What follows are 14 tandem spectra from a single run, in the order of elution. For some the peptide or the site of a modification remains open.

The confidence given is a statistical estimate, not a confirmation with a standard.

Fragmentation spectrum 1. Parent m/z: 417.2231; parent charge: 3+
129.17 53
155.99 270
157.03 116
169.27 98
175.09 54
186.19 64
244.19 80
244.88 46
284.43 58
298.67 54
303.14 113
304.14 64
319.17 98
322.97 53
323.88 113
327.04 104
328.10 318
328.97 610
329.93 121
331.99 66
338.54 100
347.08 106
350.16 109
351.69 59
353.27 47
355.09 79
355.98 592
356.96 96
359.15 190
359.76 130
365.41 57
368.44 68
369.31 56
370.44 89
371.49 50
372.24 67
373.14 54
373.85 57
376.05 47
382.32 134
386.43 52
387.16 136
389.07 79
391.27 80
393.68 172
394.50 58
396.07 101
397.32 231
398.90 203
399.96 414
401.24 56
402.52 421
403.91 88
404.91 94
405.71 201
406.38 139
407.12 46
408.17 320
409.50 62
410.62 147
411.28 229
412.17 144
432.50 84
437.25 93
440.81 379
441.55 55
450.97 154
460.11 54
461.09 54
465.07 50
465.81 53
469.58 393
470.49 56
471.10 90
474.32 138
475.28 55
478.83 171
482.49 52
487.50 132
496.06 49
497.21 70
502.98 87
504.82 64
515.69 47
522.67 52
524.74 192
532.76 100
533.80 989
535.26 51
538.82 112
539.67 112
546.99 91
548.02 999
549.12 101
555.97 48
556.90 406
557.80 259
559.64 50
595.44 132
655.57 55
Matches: {"[+57.0215]-ALKGPAPAHGHH": 0.80, "ALK[+57.0215]GPAPAHGHH": 0.05}
Protein match: ATP synthase F(0) complex subunit j, mitochondrial (Atp5mj, P56379)
Peak labels (first sequence):
155.99  y1
328.10  y6^2
350.16  y3
382.32  b8^2
411.28  parent-18^3
440.81  y9^2
450.97  b9^2
548.02  b11^2

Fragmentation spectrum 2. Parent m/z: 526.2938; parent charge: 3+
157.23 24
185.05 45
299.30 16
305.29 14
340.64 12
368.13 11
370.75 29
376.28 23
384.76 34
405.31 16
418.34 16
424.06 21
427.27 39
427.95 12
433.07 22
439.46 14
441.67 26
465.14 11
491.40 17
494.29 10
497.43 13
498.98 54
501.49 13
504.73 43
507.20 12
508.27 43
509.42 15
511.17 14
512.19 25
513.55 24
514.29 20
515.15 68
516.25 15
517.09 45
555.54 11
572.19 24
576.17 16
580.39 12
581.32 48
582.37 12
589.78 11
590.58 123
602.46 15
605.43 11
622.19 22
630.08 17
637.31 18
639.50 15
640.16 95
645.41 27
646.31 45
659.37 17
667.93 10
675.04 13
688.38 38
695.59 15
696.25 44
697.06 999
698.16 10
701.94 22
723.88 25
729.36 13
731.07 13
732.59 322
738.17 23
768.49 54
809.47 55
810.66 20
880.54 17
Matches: {"IANVNK[+57.0215]ALDYIASK": 0.65}
Peak labels:
185.05  b2
384.76  b7^2
498.98  b9^2
512.19  b5
590.58  y10^2
640.16  y11^2
696.25  y6
697.06  y12^2
732.59  y13^2
768.49  b7
809.47  y7
810.66  y7 M+1

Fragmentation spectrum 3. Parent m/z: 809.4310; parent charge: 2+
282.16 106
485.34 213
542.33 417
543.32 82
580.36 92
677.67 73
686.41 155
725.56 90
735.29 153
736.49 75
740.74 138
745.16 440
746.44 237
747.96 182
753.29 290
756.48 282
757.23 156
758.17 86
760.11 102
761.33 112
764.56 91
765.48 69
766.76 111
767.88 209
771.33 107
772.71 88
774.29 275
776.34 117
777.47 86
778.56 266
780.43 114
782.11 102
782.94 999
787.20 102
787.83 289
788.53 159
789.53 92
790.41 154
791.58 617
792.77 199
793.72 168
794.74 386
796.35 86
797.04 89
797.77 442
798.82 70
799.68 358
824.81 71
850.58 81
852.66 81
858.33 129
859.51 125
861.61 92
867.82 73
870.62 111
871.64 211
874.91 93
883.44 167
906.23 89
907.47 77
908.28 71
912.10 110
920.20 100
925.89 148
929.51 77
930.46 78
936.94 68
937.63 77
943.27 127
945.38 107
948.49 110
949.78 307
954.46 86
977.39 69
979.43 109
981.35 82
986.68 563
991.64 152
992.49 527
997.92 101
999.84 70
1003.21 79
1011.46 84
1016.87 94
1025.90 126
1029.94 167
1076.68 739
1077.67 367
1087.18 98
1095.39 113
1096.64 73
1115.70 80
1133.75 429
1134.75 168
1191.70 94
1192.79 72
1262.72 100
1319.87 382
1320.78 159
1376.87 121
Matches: {"LK[+57.0215]GADPEDVITGAFK": 0.30, "[+57.0215]-LKGADPEDVITGAFK": 0.10}
Peak labels (first sequence):
282.16  b2-17
542.33  b5
543.32  b5 M+1
850.58  y8
883.44  b8
979.43  y9
1076.68  y10
1077.67  y10 M+1
1191.70  y11
1192.79  y11 M+1
1262.72  y12
1319.87  y13
1320.78  y13 M+1

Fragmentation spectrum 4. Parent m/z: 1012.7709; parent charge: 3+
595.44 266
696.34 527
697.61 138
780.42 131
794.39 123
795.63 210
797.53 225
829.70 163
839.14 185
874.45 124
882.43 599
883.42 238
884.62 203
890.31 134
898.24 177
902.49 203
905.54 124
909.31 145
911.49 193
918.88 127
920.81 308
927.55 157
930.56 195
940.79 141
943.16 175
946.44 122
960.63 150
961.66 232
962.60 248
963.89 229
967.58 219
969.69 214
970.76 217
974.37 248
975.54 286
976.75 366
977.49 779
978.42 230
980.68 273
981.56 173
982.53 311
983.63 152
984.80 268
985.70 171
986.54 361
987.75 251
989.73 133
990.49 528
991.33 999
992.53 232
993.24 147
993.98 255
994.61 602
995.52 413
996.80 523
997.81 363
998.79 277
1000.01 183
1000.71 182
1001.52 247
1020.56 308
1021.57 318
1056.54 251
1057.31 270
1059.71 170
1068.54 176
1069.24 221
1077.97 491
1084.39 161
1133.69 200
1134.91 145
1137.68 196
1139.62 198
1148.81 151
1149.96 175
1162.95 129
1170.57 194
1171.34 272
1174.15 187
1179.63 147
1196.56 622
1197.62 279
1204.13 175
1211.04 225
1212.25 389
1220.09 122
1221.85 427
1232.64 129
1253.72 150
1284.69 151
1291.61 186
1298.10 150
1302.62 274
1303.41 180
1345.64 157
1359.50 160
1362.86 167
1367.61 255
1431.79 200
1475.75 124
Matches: {"LDWDDRTTNDLEDSYGQEWTYEQR as its M+1 isotope": 0.70, "LDWDDR[+0.9840]TTNDLEDSYGQEWTYEQR": 0.05, "LDWDDRTTN[+0.9840]DLEDSYGQEWTYEQR": 0.05}
Protein match: Sodium/potassium-transporting ATPase subunit alpha-2 (Atp1a2, Q6PIE5)
Peak labels (first sequence):
595.44  y4
696.34  y5
795.63  b13^2
839.14  b14^2
882.43  y6
883.42  y6 M+1
902.49  b7 or y14^2
920.81  b15^2
1139.62  y8
1170.57  b19^2
1196.56  y9
1197.62  y9 M+1
1212.25  b20-18^2
1232.64  b10
1253.72  y20^2
1345.64  b11
1359.50  y10

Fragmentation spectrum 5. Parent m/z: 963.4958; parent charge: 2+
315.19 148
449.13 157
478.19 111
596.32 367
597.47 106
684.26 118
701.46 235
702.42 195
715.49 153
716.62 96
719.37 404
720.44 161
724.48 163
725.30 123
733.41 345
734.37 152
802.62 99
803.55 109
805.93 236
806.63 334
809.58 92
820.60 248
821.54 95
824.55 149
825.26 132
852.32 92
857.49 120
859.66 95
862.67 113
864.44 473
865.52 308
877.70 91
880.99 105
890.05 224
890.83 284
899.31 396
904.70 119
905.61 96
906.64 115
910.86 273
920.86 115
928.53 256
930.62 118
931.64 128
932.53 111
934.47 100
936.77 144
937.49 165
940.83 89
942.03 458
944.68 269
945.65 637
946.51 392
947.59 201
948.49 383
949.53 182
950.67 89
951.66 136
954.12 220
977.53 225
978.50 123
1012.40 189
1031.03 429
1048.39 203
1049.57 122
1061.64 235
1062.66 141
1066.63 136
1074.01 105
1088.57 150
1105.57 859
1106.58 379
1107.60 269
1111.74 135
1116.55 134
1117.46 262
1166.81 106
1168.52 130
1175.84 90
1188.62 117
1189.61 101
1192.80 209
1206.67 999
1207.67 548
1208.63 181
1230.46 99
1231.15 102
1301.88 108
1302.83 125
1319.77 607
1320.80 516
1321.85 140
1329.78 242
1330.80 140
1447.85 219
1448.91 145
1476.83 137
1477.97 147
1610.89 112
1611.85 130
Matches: {"NSIYKLTGAIMHFGNMK as its M+1 isotope": 0.99}
Elemental formula: C86H137N23O23S2 | Protein match: Myosin-7 (Myh7, Q91Z83) | Stretches of unproven order: N1-S2, G8-A9, G14-K17
Peak labels:
315.19  b3
449.13  y4
478.19  b4
596.32  y5
597.47  y5 M+1
701.46  b6-18
719.37  b6
720.44  b6 M+1
724.48  y13^2
733.41  y6
734.37  y6 M+1
803.55  b7-17
805.93  y14^2
820.60  b7
821.54  b7 M+1
862.67  y15^2
864.44  y7
865.52  y7 M+1
930.62  b9-18
948.49  b9
949.53  b9 M+1
954.12  parent-18^2
977.53  y8
978.50  y8 M+1
1061.64  b10
1062.66  b10 M+1
1088.57  y10-17
1105.57  y10
1106.58  y10 M+1
1188.62  y11-18
1192.80  b11
1206.67  y11
1207.67  y11 M+1
1319.77  y12
1320.80  y12 M+1
1329.78  b12
1330.80  b12 M+1
1447.85  y13
1448.91  y13 M+1
1476.83  b13
1477.97  b13 M+1
1610.89  y14
1611.85  y14 M+1

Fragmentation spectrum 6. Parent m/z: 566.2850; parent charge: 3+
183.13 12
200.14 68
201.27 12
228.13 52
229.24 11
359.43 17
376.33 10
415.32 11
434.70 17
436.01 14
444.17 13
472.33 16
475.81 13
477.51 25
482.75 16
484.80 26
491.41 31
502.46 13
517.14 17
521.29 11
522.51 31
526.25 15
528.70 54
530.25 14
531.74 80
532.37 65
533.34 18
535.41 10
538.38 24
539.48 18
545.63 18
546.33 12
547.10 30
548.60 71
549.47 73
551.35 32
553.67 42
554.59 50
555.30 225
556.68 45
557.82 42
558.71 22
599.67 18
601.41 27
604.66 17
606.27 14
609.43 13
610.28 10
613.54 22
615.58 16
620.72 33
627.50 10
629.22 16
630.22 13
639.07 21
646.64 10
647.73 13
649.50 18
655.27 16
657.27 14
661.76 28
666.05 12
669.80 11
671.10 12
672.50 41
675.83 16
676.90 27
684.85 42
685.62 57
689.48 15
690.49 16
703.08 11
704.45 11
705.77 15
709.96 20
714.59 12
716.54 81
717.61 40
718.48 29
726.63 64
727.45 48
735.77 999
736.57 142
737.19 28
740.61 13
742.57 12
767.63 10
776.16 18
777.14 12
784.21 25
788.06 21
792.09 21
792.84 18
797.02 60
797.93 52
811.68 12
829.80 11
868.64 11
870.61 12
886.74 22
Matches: {"NLTEEMAGLDEIIVK + a sodium ion in place of a proton (+21.982 Da) (site open)": 0.90}
Protein match: Myosin-7 (Myh7, Q91Z83)
Peak labels:
200.14  a2
601.41  y5
684.85  y12^2
716.54  y6
717.61  y6 M+1
735.77  y13^2
792.09  y14^2

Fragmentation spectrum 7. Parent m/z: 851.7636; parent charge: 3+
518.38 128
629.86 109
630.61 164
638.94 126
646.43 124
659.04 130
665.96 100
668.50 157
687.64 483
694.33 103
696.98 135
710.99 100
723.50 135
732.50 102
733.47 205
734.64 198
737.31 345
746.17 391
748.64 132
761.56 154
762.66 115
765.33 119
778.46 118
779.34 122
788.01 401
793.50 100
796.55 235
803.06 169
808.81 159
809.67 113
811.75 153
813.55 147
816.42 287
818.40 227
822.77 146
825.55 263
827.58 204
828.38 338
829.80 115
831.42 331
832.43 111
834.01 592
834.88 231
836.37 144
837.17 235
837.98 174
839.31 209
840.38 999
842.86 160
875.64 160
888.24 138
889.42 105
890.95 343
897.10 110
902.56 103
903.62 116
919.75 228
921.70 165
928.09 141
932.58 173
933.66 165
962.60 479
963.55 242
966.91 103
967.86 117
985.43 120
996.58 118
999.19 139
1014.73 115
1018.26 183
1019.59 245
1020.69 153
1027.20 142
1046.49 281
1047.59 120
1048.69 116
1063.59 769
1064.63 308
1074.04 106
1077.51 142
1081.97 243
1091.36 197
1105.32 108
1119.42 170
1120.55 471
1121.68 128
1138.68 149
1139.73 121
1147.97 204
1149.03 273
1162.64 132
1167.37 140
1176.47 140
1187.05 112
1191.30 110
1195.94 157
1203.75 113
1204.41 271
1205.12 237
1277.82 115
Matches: no confident match

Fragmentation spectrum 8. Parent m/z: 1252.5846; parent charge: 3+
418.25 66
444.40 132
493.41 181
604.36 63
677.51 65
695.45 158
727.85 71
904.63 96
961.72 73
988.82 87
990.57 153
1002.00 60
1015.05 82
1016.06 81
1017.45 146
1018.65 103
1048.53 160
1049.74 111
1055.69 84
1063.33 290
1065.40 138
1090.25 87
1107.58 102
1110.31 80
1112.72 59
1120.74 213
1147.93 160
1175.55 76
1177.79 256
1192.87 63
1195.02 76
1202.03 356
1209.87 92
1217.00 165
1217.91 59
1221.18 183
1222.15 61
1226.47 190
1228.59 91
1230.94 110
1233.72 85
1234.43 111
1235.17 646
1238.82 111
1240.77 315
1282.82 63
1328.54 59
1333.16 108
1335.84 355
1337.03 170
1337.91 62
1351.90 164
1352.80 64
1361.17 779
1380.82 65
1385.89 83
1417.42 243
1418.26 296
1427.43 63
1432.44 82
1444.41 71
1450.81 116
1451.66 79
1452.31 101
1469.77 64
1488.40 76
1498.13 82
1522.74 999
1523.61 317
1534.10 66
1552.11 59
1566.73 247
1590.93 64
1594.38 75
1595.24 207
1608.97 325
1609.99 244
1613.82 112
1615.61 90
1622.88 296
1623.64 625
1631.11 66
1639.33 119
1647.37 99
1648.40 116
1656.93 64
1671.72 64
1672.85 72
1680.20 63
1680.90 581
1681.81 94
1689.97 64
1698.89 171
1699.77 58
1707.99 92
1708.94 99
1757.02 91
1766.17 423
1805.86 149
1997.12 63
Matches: {"QPAVDGGSPILGYFIDKC[+57.0215]EVGTDTWSQC[+57.0215]N[+0.9840]DTPVK": 0.20, "QPAVDGGSPILGYFIDKC[+57.0215]EVGTDTWSQ[+0.9840]C[+57.0215]NDTPVK": 0.10, "QPAVDGGSPILGYFIDKC[+57.0215]EVGTDTWSQC[+57.0215]NDTPVK as its M+1 isotope": 0.10}
Peak labels (first sequence):
444.40  y4
493.41  b5-18
695.45  b8-17
904.63  b10-18
1065.40  b20-18^2
1177.79  y20^2 or y32^3
1202.03  b23-18^2
1238.82  b13-17
1361.17  y23^2
1385.89  b14-17
1498.13  b15-18
1522.74  y26^2
1623.64  y29^2
1631.11  b16
1656.93  b30^2
1680.90  y30^2
1766.17  y32^2

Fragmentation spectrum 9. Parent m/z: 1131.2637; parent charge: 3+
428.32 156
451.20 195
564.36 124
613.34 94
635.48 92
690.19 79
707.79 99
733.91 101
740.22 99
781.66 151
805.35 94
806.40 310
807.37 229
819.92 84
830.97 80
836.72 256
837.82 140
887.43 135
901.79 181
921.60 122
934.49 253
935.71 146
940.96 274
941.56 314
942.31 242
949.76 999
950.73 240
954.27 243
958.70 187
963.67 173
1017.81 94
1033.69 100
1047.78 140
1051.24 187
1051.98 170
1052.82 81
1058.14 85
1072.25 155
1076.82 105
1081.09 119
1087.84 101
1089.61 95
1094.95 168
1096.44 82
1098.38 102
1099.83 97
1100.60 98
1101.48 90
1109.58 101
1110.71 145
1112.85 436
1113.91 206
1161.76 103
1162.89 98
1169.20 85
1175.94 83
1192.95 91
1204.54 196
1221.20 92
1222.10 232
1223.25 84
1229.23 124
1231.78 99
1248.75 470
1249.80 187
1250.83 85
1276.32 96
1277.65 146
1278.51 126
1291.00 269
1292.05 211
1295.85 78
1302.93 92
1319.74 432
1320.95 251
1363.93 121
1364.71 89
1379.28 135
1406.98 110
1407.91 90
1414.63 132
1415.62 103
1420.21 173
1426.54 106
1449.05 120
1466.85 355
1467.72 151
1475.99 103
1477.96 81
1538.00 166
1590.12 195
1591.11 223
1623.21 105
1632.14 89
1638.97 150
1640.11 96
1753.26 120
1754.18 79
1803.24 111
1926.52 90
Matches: {"ASLRIPVVLPEDEGIYTAFASNIKGNAIC[+57.0215]SGK as its M+1 isotope": 0.35}
Peak labels:
428.32  b4
451.20  y4
564.36  y5
635.48  y6
806.40  y8
819.92  y16^2
836.72  b8
837.82  b8 M+1
901.79  y17^2
934.49  y9
949.76  b9
950.73  b9 M+1
954.27  b18-18^2
1047.78  y10
1051.24  y20^2
1072.25  b20^2
1161.76  y11
1175.94  b11
1229.23  b23^2
1248.75  y12
1249.80  y12 M+1
1291.00  b12
1292.05  b12 M+1
1319.74  y13
1414.63  b27^2
1466.85  y14
1467.72  y14 M+1
1538.00  y15
1590.12  b15
1591.11  b15 M+1
1623.21  b31^2
1638.97  y16
1640.11  y16 M+1

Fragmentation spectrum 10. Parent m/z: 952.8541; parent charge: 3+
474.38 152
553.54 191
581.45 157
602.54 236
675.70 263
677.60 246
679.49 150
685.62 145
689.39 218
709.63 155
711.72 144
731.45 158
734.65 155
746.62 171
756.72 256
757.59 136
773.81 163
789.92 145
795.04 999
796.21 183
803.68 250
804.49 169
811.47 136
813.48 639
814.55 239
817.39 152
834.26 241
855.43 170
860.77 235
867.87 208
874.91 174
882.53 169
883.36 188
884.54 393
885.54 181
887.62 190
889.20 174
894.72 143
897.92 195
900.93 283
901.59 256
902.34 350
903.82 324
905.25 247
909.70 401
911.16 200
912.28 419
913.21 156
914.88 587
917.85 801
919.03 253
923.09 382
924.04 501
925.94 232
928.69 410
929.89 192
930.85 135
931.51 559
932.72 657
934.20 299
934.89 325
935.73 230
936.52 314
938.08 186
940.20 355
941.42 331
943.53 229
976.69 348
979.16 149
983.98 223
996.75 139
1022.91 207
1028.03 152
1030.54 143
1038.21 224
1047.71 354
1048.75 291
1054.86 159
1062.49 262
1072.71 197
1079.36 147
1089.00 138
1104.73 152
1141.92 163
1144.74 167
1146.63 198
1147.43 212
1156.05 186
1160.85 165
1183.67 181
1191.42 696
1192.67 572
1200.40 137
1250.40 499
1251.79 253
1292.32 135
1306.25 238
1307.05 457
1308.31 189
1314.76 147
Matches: {"AMGVDPQQKVELGIDLLAYGAKAELPK as its M+2 isotope": 0.90}
Elemental formula: C128H212N32O39S | Protein match: Myozenin-1 (Myoz1, Q9JK37) | Stretches of unproven order: M2-D5, P6-E11, L12-G13, I14-L16, G20-A21, K22-L25
Peak labels:
474.38  b5
677.60  b13^2
685.62  y6
813.48  y8
814.55  y8 M+1
903.82  b26^3
928.69  y26^3
940.20  b18^2
976.69  y9
1047.71  y10
1048.75  y10 M+1
1160.85  y11
1183.67  b11
1191.42  y22^2
1306.25  b25^2

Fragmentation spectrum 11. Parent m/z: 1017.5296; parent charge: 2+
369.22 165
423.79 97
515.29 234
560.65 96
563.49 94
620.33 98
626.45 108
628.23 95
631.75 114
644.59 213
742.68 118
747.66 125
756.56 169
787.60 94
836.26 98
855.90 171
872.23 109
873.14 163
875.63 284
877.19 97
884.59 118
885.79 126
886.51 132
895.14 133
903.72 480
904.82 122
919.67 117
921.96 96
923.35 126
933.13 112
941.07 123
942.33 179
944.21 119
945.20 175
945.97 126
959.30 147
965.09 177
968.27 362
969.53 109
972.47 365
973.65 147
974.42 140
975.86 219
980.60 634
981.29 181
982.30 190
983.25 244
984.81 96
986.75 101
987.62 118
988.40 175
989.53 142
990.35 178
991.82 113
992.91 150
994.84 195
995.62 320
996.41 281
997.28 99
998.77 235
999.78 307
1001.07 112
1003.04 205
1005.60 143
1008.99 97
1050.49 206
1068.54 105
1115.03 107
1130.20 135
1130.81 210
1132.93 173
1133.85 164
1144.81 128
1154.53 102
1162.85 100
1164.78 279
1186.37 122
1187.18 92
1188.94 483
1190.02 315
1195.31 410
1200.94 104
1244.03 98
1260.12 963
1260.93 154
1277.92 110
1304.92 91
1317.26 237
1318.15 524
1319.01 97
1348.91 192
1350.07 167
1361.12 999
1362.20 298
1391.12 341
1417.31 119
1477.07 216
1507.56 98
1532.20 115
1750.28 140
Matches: {"[+57.0215]-NLTEEMAGLDETIAKLTK": 0.45}
Peak labels:
515.29  b4
560.65  y5
626.45  b5-18
644.59  b5
747.66  a6
875.63  a8 or y16^2
886.51  b8-17
903.72  y8 or b8
998.77  b9-18
1008.99  parent-18^2
1188.94  y11
1190.02  y11 M+1
1260.12  y12
1260.93  y12 M+1
1391.12  y13
1750.28  y16

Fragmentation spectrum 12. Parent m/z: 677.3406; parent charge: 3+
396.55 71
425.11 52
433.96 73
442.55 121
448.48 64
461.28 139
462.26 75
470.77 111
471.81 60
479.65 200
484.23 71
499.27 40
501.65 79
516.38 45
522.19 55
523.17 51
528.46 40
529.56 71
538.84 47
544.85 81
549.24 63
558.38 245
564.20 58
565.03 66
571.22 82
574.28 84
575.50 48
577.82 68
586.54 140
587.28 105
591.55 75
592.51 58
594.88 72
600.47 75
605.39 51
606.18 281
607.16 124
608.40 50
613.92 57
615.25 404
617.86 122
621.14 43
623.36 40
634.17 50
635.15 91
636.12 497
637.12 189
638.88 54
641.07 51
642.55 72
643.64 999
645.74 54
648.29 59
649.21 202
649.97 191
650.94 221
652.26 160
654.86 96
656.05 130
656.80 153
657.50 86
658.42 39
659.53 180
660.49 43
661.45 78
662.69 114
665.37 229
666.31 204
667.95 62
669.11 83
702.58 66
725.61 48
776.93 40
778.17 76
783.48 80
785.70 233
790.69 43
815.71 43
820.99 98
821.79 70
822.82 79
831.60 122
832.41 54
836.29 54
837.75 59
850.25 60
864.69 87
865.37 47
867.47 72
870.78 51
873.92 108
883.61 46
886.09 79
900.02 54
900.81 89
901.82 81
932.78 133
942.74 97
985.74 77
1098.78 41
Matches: {"NLQQE[+57.0215]ISDLTEQIAEGGK": 0.20, "[+57.0215]-NLQQEISDLTEQIAEGGK": 0.15}
Peak labels (first sequence):
461.28  y5
574.28  y6
656.05  b11-18^2
702.58  y7
783.48  b6
785.70  b13^2
820.99  b14^2
831.60  y8
832.41  y8 M+1
932.78  y9
942.74  b17^2
985.74  b8
1098.78  b9

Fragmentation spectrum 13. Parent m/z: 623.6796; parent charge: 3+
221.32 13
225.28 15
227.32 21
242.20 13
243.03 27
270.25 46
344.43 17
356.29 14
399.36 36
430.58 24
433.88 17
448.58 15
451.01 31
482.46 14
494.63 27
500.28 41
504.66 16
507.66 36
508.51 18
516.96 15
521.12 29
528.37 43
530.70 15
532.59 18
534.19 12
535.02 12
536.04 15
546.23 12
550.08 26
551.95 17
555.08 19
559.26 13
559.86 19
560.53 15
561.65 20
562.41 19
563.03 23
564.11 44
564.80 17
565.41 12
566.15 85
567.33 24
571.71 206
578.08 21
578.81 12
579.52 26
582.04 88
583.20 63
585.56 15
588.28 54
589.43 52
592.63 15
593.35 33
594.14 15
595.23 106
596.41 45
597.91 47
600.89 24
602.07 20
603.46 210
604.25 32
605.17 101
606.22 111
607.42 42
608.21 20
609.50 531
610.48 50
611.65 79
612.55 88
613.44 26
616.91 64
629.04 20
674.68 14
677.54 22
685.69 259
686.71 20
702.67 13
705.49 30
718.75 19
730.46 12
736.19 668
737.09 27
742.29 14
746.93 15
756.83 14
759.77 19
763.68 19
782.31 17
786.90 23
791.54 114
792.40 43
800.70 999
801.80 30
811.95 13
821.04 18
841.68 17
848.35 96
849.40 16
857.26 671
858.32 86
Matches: {"[+43.0058]-LLETIDQLHLEFAKR": 0.85}
Elemental formula: C84H137N23O25 | Protein match: Alpha-actinin-2 (Actn2, Q9JI91) | Stretches of unproven order: D6-R15
Peak labels:
270.25  b2
399.36  b3
500.28  b4
571.71  y9^2 or y14^3
595.23  b5-18
596.41  b5-18 M+1
629.04  y10^2
685.69  y11^2
736.19  y12^2
791.54  y13-18^2
800.70  y13^2
848.35  b14^2 or y14-18^2
857.26  y14^2

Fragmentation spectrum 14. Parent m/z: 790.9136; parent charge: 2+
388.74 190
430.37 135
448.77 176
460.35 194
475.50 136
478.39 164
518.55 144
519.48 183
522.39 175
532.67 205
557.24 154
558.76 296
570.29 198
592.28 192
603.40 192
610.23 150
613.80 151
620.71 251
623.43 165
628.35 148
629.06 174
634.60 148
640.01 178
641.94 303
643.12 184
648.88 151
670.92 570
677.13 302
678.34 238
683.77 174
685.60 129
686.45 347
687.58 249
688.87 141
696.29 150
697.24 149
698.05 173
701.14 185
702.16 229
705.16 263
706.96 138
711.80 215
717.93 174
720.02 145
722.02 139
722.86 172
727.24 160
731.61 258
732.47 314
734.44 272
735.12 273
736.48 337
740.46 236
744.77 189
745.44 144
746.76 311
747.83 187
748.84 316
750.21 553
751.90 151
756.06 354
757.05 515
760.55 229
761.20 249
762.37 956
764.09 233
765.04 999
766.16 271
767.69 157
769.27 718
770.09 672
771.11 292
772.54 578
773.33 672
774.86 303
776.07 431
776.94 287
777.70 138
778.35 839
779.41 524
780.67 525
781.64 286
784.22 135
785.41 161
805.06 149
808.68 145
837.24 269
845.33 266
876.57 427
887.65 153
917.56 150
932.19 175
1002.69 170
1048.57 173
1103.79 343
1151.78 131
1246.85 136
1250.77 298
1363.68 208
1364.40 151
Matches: {"[+43.0058]-FTSVTDSLEQVLAK": 0.35}
Peak labels:
430.37  y4
460.35  b4-18
478.39  b4
887.65  y8
1002.69  y9
1103.79  y10
1250.77  b11
1363.68  b12

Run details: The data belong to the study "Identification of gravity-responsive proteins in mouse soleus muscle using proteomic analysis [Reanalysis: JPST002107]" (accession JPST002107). In terms of species, the sample is from Mus musculus. Proteins were subjected to digestion with trypsin. These are CID spectra acquired on LTQ Orbitrap Elite. The fragment scans are low resolution (about ±0.5 m/z).